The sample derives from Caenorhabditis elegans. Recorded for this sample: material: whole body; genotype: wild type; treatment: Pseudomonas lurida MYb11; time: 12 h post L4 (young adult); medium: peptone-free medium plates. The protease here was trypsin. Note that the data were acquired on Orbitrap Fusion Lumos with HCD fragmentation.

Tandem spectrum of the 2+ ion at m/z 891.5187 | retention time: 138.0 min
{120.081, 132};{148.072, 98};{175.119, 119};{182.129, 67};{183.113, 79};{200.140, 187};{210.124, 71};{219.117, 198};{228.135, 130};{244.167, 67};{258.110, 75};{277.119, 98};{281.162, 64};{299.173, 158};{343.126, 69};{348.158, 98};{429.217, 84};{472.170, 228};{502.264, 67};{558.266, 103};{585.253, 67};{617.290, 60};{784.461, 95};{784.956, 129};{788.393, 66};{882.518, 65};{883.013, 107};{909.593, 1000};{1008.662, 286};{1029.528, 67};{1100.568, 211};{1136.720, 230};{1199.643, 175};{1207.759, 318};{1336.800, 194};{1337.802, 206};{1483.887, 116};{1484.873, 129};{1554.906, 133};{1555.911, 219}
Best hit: QVAFEAQVPLQVVVVR [99%]
PTMs: none; Formula: C82H136N22O22; Monoisotopic mass: 1781.0200 Da; Mass error: +1.6 ppm; Matched intensity: 64%; Backbone bonds with an ion: 8 of 15; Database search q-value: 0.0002; Organism: Caenorhabditis elegans; Precursor neutral mass: 1781.023 Da
Peak assignments: 120.081 imm(F), 175.119 y1+, 200.140 a2+, 210.124 b2-H2O+, 228.135 b2+, 277.119 internal FE, 281.162 b3-H2O+, 299.173 b3+, 348.158 internal AFE, 429.217 b4-NH3+, 882.518 prec-H2O++, 883.013 prec-NH3++, 909.593 y8+, 1008.662 y9+, 1136.720 y10+, 1207.759 y11+, 1336.800 y12+, 1337.802 y12+ iso1, 1554.906 y14+, 1555.911 y14+ iso1